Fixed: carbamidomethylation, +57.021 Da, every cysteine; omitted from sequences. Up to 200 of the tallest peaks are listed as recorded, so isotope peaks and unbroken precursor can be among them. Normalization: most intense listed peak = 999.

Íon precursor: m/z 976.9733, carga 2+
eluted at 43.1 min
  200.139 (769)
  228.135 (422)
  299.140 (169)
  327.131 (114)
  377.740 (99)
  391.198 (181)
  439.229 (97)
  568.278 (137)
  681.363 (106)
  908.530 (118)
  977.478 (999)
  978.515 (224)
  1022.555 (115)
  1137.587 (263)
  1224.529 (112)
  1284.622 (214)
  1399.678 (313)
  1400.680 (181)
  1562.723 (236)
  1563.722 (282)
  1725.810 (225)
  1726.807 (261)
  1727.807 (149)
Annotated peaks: 200.139 a2, 228.135 b2, 391.198 b3, 439.229 y3, 568.278 y4, 681.363 y5, 1022.555 y8, 1137.587 y9, 1284.622 y10, 1399.678 y11, 1400.680 y11 isotope, 1562.723 y12, 1563.722 y12 isotope, 1725.810 y13, 1726.807 y13 isotope, 1727.807 y13 2nd isotope
Top hit: NIYYDFDDLLIETYR - 99%
Modified residues: none; Elemental formula: C91H129N19O29; Precursor error: +6.0 ppm; Matched intensity: 68%; Bond coverage: 9 of 14; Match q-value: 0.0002; Residues the ladder does not order: N1-I2, D8-L10, T13-R15

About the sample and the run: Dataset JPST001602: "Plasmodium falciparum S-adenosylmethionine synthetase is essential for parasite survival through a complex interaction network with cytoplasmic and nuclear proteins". Sample details: organism: Plasmodium falciparum; strain: NF54; extract: streptavidin pull-down of biotinylated proteins; method: nanoLC-MS/MS Orbitrap Exploris 480 DDA positive mode. Protein digestion was performed with trypsin. Ion dissociation was performed by HCD.